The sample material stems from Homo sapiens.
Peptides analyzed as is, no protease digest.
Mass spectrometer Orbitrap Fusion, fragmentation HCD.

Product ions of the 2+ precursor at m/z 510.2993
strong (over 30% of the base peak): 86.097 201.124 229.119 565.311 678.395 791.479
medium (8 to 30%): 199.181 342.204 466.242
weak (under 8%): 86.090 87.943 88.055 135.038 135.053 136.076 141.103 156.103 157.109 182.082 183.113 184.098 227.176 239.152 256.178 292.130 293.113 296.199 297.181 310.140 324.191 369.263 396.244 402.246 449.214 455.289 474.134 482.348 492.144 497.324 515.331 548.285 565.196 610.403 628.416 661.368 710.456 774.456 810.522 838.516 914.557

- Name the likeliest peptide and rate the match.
  1. DLLLVRQY 99%

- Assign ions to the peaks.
  182.082	y1
310.140	y2
466.242	y3
565.311	y4
678.395	y5
791.479	y6
396.244	y6++
229.119	b2
342.204	b3
455.289	b4
710.456	b6
838.516	b7
292.130	y2-H2O
293.113	y2-NH3
449.214	y3-NH3
548.285	y4-NH3
661.368	y5-NH3
774.456	y6-NH3
324.191	b3-H2O
201.124	a2
810.522	a7
199.181	int(LL-CO)
227.176	int(LL)
256.178	int(VR)
369.263	int(LVR)
482.348	int(LLVR)
497.324	int(LVRQ)
86.097	immonium L/I
136.076	immonium Y

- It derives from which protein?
  DNA mismatch repair protein Msh2 (MSH2, P43246), residues 91 to 98.

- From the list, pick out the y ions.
  y1, y2, y3, y4, y5 and y6.

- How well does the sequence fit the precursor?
  The calculated m/z comes out at 510.2978, for an error of +2.9 ppm.

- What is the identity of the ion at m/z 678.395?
  Identity of m/z 678.395: y5 - the last 5 residues (LVRQY), charge 1+.